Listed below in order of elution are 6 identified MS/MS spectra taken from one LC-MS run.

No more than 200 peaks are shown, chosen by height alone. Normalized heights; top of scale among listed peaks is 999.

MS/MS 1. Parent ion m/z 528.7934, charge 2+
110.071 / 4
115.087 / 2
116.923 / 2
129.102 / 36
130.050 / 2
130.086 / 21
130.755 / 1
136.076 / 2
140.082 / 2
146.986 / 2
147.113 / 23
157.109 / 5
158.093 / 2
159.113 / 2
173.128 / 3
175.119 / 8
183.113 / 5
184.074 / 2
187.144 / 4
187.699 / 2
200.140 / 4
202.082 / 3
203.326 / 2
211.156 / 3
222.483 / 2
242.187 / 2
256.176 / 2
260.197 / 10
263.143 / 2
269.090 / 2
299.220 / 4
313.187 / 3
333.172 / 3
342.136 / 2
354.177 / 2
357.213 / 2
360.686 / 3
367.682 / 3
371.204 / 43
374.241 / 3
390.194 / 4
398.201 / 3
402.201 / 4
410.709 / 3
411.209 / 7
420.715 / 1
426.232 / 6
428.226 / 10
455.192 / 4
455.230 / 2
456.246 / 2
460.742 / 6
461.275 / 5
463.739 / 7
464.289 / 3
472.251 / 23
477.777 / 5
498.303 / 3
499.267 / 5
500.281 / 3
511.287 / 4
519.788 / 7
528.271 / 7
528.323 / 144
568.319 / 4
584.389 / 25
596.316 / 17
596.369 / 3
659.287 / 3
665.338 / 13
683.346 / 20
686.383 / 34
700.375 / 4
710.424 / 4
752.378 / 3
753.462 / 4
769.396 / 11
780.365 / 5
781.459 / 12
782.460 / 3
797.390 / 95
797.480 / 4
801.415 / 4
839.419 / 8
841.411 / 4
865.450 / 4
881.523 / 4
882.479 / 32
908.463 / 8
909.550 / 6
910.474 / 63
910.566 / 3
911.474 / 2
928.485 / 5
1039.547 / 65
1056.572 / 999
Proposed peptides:
1) RVDGPASNLK - 0.99
From protein: Collagen alpha-3(VI) chain (COL6A3, P12111)
Observed mass: 1055.572 Da
Stretches of unproven order: R1-V2
Fragment annotation: 129.10 -> y(1)-H2O, 130.09 -> y(1)-NH3, 147.11 -> y(1), 242.19 -> y(2)-H2O, 256.18 -> b(2), 260.20 -> y(2), 263.14 -> b(5)++, 333.17 -> b(7)-H2O++, 354.18 -> b(3)-NH3, 357.21 -> y(3)-NH3, 371.20 -> b(3), 374.24 -> y(3), 390.19 -> b(8)-H2O++, 428.23 -> b(4), 461.28 -> y(4), 519.79 -> p-H2O++, 568.32 -> a(6), 596.32 -> b(6), 665.34 -> b(7)-H2O, 683.35 -> b(7), 686.38 -> y(7), 769.40 -> a(8), 780.37 -> b(8)-NH3, 797.39 -> b(8), 801.42 -> y(8), 882.48 -> a(9), 910.47 -> b(9), 911.47 -> b(9) iso1

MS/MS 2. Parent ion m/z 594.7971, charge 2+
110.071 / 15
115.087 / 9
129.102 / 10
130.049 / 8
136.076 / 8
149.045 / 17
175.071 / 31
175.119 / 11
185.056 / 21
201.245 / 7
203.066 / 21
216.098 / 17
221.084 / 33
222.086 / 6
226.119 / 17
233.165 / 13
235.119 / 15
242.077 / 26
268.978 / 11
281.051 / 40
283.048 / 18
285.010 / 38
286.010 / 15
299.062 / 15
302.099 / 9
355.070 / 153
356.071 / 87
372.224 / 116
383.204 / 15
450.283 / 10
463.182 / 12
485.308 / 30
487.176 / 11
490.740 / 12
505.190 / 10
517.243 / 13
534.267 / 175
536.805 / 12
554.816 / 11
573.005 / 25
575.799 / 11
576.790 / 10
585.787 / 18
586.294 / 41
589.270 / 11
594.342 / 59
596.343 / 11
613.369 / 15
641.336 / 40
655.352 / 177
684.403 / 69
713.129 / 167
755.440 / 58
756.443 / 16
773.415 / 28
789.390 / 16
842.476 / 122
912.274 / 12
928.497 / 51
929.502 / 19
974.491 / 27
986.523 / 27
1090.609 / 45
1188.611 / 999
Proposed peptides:
1) DSGSSAAQLPQK - 0.99
From protein: Syndecan-3 (SDC3, O75056)
Observed mass: 1187.580 Da
Stretches of unproven order: D1-S2, G3-S4, P10-K12
Fragment annotation: 129.10 -> y(1)-H2O, 175.07 -> a(2), 185.06 -> b(2)-H2O, 203.07 -> b(2), 242.08 -> b(3)-H2O, 372.22 -> y(3), 485.31 -> y(4), 487.18 -> b(6)-H2O, 505.19 -> b(6), 585.79 -> p-H2O++, 613.37 -> y(5), 684.40 -> y(6), 755.44 -> y(7), 756.44 -> y(7) iso1, 842.48 -> y(8), 986.52 -> y(10)

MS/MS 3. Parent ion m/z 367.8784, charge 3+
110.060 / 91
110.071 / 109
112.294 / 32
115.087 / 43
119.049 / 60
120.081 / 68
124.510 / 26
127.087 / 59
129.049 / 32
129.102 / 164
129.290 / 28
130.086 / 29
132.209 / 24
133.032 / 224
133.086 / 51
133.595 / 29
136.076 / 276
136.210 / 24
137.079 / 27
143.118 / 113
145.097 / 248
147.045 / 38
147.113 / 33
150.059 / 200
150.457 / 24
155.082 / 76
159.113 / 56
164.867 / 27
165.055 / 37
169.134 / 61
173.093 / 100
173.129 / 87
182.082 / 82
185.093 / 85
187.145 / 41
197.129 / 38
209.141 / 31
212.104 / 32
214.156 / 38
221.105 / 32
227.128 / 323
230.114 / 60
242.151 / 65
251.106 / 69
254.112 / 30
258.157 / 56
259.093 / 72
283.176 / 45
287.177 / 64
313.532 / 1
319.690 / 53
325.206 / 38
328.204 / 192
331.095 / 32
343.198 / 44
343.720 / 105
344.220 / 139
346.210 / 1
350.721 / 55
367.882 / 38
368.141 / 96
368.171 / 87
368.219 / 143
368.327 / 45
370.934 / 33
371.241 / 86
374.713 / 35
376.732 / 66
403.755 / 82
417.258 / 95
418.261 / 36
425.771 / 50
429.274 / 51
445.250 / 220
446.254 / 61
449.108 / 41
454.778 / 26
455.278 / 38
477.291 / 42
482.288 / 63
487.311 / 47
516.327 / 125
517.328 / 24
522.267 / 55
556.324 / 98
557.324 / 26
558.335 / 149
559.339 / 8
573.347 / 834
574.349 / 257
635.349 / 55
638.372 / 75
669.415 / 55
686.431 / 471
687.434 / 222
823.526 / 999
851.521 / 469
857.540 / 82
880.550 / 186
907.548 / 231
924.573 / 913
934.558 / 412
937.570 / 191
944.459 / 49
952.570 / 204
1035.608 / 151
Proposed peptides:
1) RTIQRPVTM - 0.99
From protein: Helicase-like transcription factor (HLTF, Q14527)
Observed mass: 1100.613 Da
Stretches of unproven order: R1-T2, Q4-R5
Fragment annotation: 150.06 -> y(1), 251.11 -> y(2), 258.16 -> b(2), 319.69 -> b(5)-NH3++, 328.20 -> b(5)++, 371.24 -> b(3), 376.73 -> b(6)++, 417.26 -> b(7)-H2O++, 638.37 -> b(5)-NH3, 823.53 -> a(7), 851.52 -> b(7), 924.57 -> a(8), 934.56 -> b(8)-H2O, 952.57 -> b(8)

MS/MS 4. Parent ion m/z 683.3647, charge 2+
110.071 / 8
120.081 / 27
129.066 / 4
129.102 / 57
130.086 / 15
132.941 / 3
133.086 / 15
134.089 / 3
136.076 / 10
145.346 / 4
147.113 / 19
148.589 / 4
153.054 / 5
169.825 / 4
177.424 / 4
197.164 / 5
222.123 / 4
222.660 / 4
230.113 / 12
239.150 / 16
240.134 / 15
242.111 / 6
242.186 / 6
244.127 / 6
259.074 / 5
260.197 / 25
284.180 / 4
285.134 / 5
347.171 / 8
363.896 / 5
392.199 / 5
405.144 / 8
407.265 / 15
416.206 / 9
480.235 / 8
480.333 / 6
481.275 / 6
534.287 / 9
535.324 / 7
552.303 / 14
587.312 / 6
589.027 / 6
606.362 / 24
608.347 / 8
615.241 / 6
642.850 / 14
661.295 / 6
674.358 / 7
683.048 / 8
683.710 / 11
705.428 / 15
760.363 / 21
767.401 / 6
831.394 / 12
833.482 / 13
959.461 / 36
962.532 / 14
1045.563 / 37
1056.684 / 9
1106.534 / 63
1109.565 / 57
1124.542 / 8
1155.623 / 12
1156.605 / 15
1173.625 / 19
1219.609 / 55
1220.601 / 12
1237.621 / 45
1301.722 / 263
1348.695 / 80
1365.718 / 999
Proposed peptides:
1) KQM[Oxidation]EQVAQFLK - 0.99
From protein: Transgelin (TAGLN, Q01995)
Observed mass: 1364.715 Da
Stretches of unproven order: none
Fragment annotation: 120.08 -> F immonium, 129.10 -> y(1)-H2O, 130.09 -> y(1)-NH3, 147.11 -> y(1), 239.15 -> b(2)-H2O, 240.13 -> b(2)-NH3, 242.19 -> y(2)-H2O, 260.20 -> y(2), 347.17 -> internal-AQF, 405.14 -> internal-QM[Oxidation]E, 407.27 -> y(3), 416.21 -> b(7)++, 480.24 -> b(8)++, 535.32 -> y(4), 606.36 -> y(5), 661.30 -> b(5), 674.36 -> p-H2O++, 705.43 -> y(6), 760.36 -> b(6), 767.40 -> b(7)-CH4SO, 831.39 -> b(7), 833.48 -> y(7), 959.46 -> b(8), 962.53 -> y(8), 1045.56 -> y(9)-CH4SO, 1106.53 -> b(9), 1109.57 -> y(9), 1173.63 -> y(10)-CH4SO, 1219.61 -> b(10), 1237.62 -> y(10), 1365.72 -> p

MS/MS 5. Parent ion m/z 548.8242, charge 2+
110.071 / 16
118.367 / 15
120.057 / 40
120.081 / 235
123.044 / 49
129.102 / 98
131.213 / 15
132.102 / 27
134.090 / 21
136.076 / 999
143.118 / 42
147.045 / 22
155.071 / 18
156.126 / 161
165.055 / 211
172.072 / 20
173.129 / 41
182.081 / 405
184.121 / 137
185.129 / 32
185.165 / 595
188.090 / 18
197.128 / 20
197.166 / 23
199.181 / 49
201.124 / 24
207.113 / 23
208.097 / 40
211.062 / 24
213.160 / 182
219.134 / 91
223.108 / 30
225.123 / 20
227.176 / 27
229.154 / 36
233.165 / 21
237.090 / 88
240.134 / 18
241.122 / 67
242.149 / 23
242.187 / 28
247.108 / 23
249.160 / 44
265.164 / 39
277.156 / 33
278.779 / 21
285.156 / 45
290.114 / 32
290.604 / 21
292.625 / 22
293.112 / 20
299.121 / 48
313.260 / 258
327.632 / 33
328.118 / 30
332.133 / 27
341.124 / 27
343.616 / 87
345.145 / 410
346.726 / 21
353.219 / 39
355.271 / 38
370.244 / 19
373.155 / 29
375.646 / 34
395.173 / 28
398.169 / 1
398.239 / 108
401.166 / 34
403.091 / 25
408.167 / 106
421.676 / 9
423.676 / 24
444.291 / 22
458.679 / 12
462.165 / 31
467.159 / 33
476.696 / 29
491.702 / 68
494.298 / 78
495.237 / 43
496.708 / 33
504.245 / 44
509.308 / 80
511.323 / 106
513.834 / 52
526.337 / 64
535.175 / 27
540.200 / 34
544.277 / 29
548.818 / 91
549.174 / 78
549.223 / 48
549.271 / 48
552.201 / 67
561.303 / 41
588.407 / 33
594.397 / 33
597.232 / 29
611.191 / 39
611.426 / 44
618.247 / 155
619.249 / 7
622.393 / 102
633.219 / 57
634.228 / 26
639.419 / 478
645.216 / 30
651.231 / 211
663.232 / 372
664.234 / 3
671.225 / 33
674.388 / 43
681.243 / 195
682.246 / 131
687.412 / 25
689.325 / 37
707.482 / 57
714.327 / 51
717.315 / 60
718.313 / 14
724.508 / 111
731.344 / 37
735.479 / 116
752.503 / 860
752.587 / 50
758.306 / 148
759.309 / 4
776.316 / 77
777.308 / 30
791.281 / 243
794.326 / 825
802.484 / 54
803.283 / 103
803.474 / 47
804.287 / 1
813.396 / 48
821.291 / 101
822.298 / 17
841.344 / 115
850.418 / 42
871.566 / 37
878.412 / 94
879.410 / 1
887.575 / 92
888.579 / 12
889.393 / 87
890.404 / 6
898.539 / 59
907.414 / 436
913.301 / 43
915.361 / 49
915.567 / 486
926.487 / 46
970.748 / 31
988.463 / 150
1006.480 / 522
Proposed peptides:
1) KIIGNLLYY - 0.99
From protein: Ras GTPase-activating-like protein IQGAP1 (IQGAP1, P46940)
Observed mass: 1095.634 Da
Stretches of unproven order: K1-I2, G4-N5
Fragment annotation: 136.08 -> Y immonium, 182.08 -> y(1), 242.19 -> b(2), 285.16 -> internal-IGN, 345.15 -> y(2), 355.27 -> b(3), 398.24 -> internal-IIGN, 509.31 -> b(5)-NH3, 526.34 -> b(5), 611.43 -> a(6), 622.39 -> b(6)-NH3, 639.42 -> b(6), 724.51 -> a(7), 735.48 -> b(7)-NH3, 752.50 -> b(7), 887.58 -> a(8), 888.58 -> a(8) iso1, 898.54 -> b(8)-NH3, 915.57 -> b(8)

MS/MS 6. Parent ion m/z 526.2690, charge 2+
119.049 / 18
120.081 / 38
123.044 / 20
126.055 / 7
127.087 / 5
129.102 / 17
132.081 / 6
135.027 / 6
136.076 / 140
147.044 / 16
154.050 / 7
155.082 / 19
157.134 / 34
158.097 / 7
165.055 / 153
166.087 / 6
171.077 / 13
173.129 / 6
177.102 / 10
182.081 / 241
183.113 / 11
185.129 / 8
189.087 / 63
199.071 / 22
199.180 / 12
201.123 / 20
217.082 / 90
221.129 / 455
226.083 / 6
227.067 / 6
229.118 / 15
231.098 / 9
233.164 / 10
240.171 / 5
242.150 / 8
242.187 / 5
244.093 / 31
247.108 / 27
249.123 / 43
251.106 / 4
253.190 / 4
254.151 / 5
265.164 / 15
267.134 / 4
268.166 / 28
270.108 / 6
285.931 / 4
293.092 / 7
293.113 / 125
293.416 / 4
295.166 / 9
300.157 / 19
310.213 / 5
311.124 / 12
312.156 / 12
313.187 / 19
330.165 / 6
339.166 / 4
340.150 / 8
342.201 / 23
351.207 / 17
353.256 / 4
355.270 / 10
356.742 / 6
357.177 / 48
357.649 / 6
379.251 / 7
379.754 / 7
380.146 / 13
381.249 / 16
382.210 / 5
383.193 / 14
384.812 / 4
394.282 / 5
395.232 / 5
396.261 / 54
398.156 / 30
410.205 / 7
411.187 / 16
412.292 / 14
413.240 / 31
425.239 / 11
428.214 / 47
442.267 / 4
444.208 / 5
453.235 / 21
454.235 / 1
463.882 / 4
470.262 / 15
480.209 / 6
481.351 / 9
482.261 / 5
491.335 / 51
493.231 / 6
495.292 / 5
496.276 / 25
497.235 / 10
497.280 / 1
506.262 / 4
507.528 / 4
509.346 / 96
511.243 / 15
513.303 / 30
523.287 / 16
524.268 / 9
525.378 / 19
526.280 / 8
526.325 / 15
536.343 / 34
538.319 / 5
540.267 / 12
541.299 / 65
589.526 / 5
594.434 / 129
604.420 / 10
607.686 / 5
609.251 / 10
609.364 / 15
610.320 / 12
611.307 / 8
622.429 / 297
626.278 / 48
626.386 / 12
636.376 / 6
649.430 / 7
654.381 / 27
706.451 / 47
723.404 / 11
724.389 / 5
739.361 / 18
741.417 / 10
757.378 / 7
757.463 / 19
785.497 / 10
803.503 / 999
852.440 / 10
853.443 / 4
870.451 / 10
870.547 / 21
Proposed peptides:
1) ALQDLLSEY - 0.99
Observed mass: 1050.523 Da
Stretches of unproven order: A1-L2
Fragment annotation: 136.08 -> Y immonium, 157.13 -> a(2), 182.08 -> y(1), 185.13 -> b(2), 293.11 -> y(2)-H2O, 311.12 -> y(2), 312.16 -> internal-LSE-H2O, 313.19 -> b(3), 330.17 -> internal-LSE, 342.20 -> internal-DLL, 357.18 -> internal-LQD, 380.15 -> y(3)-H2O, 398.16 -> y(3), 410.21 -> b(4)-H2O, 411.19 -> b(4)-NH3, 428.21 -> b(4), 470.26 -> internal-LQDL, 493.23 -> y(4)-H2O, 511.24 -> y(4), 513.30 -> a(5), 523.29 -> b(5)-H2O, 524.27 -> b(5)-NH3, 541.30 -> b(5), 626.39 -> a(6), 636.38 -> b(6)-H2O, 654.38 -> b(6), 723.40 -> b(7)-H2O, 724.39 -> b(7)-NH3, 741.42 -> b(7), 852.44 -> b(8)-H2O, 853.44 -> b(8)-H2O iso1, 870.45 -> b(8)
Likely also present: TFPGIKLIY, 2+, precursor 526.31. Ions: 249.12 -> b(2), 295.17 -> y(2), 536.34 -> y(4), 649.43 -> y(5), 706.45 -> y(6), 757.46 -> b(7), 803.50 -> y(7), 870.55 -> b(8)

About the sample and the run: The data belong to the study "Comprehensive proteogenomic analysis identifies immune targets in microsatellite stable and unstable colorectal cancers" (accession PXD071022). Organism: Homo sapiens. Keep in mind that nobody digested this sample with a protease before measuring it. Tandem mass spectra were obtained on Orbitrap Ascend.